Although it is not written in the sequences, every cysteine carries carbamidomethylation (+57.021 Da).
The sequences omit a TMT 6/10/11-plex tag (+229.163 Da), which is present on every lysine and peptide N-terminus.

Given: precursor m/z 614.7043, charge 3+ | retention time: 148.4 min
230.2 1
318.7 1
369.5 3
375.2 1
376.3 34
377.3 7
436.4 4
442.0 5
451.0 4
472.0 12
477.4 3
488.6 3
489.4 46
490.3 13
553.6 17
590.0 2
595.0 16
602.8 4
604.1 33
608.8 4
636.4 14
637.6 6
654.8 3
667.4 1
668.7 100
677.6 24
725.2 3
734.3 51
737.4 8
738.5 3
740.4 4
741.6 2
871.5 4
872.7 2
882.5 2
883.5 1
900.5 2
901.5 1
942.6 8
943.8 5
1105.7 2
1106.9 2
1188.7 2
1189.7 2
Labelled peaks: 376.3 is y1; 489.4 is y2; 636.4 is y3; 737.4 is y4; 900.5 is y5; 451.0 is y5(2+); 740.4 is b6; 871.5 is b7; 436.4 is b7(2+); 942.6 is b8; 472.0 is b8(2+); 1105.7 is b9; 553.6 is b9(2+); 604.1 is b10(2+); 677.6 is b11(2+); 734.3 is b12(2+); 882.5 is y5-18; 477.4 is y6-18(2+); 1188.7 is b10-18; 595.0 is b10-18(2+); 668.7 is b11-18(2+); 377.3 is y1 isotope; 490.3 is y2 isotope; 738.5 is y4 isotope; 883.5 is y5-18 isotope; 901.5 is y5 isotope; 943.8 is b8 isotope; 1189.7 is b10-18 isotope
Shortlist: {"LLIGGGMAYTFLK": "99%"}
Modified residues: only the fixed ones
Formula: C82[13C]8H146N16[15N]2O20S
Matched intensity: 91%
Backbone bonds with an ion: 7 of 12
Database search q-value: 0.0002
Taxon: Paratrimastix pyriformis

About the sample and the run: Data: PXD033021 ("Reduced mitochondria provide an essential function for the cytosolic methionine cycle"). The sample originates from Paratrimastix pyriformis. The sample was digested using trypsin. Instrument = Orbitrap Fusion; fragmentation = CID. The fragment scans are low resolution (about ±0.5 m/z).